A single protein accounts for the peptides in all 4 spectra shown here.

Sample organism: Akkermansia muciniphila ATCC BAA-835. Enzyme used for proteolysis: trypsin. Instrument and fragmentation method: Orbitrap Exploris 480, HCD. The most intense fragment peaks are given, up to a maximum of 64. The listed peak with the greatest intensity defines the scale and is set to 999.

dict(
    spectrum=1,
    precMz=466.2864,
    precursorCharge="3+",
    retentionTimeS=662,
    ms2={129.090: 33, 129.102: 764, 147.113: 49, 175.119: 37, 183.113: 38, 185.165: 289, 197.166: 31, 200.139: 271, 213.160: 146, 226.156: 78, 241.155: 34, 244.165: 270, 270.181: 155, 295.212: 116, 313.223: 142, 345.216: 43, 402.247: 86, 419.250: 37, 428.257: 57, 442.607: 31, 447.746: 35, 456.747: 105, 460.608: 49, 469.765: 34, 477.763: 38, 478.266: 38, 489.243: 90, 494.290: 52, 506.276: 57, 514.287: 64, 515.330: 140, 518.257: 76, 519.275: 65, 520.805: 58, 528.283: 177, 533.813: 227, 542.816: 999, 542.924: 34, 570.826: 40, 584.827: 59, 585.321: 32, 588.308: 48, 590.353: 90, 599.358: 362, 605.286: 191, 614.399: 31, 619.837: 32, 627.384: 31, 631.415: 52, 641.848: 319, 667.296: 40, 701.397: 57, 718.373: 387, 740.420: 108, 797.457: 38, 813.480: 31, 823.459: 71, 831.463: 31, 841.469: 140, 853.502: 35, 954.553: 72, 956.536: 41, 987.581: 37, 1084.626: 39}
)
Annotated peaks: 147.113 is y1 +K, 244.165 is y2 +P, 345.216 is y3 +T, 627.384 is y6 +PGK, 987.581 is y9 +GFR, 494.290 is y9++, 1084.626 is y10 +P, 542.816 is y10++, 599.358 is y11++ +L, 442.607 is y12+++ +K, 200.139 is b2 +AK, 313.223 is b3 +L, 129.102 is y1-H2O, 226.156 is y2-H2O, 533.813 is y10-H2O++, 590.353 is y11-H2O++, 183.113 is b2-NH3, 295.212 is b3-H2O, 460.608 is prec-NH3+++
Assignment: AKLPGFRPGKTPK
Est. probability: 0.99
Lower-ranked matches: none close
Likely co-fragmented peptide: VILSGGQEK/2 at m/z 465.77, with 213.160 is b2, 518.257 is y5, 605.286 is y6, 718.373 is y7, 831.463 is y8

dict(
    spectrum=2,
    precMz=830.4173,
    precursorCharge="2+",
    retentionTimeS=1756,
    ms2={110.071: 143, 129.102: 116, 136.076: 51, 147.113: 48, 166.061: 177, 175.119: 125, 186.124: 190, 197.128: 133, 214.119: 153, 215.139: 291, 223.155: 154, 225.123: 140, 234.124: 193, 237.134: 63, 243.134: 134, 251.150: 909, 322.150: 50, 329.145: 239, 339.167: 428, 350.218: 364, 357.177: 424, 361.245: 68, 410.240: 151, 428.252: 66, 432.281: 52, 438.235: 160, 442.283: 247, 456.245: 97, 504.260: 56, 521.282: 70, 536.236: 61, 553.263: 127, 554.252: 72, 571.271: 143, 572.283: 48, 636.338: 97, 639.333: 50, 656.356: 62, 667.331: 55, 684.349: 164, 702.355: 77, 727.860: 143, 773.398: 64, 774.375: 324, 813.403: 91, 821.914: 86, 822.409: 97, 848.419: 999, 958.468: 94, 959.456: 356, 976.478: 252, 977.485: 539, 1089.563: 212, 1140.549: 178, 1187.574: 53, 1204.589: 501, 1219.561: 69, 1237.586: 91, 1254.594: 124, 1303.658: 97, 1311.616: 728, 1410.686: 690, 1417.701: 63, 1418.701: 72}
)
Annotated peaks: 147.113 is y1 +K, 361.245 is y3 +TL, 432.281 is y4 +A, 636.338 is y6 +CT, 848.419 is y8 +PD, 976.478 is y9 +Q, 1089.563 is y10 +I, 1204.589 is y11 +D, 1303.658 is y12 +V, 1417.701 is y13 +N, 243.134 is b2 +EI, 357.177 is b3 +N, 456.245 is b4 +V, 571.271 is b5 +D, 129.102 is y1-H2O, 958.468 is y9-H2O, 959.456 is y9-NH3, 225.123 is b2-H2O, 339.167 is b3-H2O, 438.235 is b4-H2O, 553.263 is b5-H2O, 554.252 is b5-NH3, 667.331 is b6-NH3, 215.139 is a2, 428.252 is a4, 186.124 is internal NV-CO, 214.119 is internal NV, 329.145 is internal NVD, 1418.701 is y13 13C
Assignment: EINVDIQPDCTATLK
Est. probability: 0.99
Lower-ranked matches: none close

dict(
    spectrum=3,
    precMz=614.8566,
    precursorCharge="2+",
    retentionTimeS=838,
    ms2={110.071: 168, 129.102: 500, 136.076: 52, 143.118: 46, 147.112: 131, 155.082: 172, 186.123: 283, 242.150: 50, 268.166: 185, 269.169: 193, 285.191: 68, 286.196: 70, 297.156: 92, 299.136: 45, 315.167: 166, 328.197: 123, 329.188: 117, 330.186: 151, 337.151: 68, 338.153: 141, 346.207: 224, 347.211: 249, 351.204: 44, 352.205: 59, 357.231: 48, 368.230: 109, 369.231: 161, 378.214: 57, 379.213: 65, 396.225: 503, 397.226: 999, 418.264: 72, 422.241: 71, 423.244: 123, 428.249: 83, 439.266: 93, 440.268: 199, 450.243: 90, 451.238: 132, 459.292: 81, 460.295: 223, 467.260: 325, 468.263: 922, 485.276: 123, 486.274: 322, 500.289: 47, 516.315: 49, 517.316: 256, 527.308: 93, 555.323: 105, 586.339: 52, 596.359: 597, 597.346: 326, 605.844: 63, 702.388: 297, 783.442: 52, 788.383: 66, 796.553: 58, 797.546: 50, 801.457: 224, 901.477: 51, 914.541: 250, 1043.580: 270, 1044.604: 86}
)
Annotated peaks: 147.112 is y1 +K, 418.264 is y4 +ATV, 555.323 is y5 +H, 702.388 is y6 +F, 801.457 is y7 +V, 914.541 is y8 +L, 1043.580 is y9 +E, 586.339 is y10++ +K, 186.123 is b2 +GK, 315.167 is b3 +E, 428.249 is b4 +L, 527.308 is b5 +V, 129.102 is y1-H2O, 783.442 is y7-H2O, 297.156 is b3-H2O, 329.188 is b6-NH3++, 397.226 is b7-H2O++, 605.844 is prec-H2O++, 110.071 is Imm-H
Assignment: GKELVFHATVK
Est. probability: 0.99
Lower-ranked matches: none close

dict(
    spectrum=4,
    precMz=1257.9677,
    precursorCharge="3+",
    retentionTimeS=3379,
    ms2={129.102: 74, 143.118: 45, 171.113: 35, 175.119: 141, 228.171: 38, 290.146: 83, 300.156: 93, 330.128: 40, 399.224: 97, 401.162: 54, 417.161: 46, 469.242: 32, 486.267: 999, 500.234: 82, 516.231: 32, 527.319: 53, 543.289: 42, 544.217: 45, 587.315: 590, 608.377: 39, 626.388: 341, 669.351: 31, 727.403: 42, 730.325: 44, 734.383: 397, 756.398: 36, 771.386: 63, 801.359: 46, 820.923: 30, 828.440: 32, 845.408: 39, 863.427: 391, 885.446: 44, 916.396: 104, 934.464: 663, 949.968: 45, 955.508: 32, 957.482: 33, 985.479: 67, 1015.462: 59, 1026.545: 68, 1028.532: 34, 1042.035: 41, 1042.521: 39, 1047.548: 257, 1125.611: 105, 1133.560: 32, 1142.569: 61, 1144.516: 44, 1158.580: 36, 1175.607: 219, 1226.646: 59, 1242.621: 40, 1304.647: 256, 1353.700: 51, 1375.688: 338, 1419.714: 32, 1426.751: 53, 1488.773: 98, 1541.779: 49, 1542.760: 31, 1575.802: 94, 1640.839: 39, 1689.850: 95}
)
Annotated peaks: 175.119 is y1 +R, 290.146 is y2 +D, 486.267 is y4 +PV, 587.315 is y5 +T, 734.383 is y6 +F, 863.427 is y7 +E, 934.464 is y8 +A, 1047.548 is y9 +I, 1175.607 is y10 +Q, 1304.647 is y11 +E, 1375.688 is y12 +A, 1488.773 is y13 +L, 1575.802 is y14 +S, 1689.850 is y15 +N, 171.113 is b2 +GI, 300.156 is b3 +E, 399.224 is b4 +V, 527.319 is b5 +K, 626.388 is b6 +V, 1026.545 is b10, 1125.611 is b11 +V, 1426.751 is b14 +TEA, 1541.779 is b15 +D, 771.386 is b15++, 1640.839 is b16 +V, 820.923 is b16++, 885.446 is b17++ +E, 949.968 is b18++ +E, 985.479 is b19++ +A, 1042.035 is b20++ +L, 1142.569 is b22++ +NS, 1419.714 is b27++, 469.242 is y4-NH3, 845.408 is y7-H2O, 1158.580 is y10-NH3, 608.377 is b6-H2O, 669.351 is b13-H2O++, 1133.560 is b22-H2O++, 143.118 is a2, 228.171 is internal VK, 330.128 is internal EEA, 417.161 is internal TEAD, 500.234 is internal PSSEV
Assignment: GIEVKVPSSEVTEADVEEALNSLAEQIAEFTPVDR
Est. probability: 0.99
Lower-ranked matches: none close

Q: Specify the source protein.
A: Trigger factor (tig, B2UQZ3).

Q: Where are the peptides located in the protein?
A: EINVDIQPDCTATLK (2-16), AKLPGFRPGKTPK (39-51), GIEVKVPSSEVTEADVEEALNSLAEQIAEFTPVDR (122-156), GKELVFHATVK (237-247).

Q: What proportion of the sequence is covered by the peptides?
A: The covered part amounts to 74 of 436 residues (17%).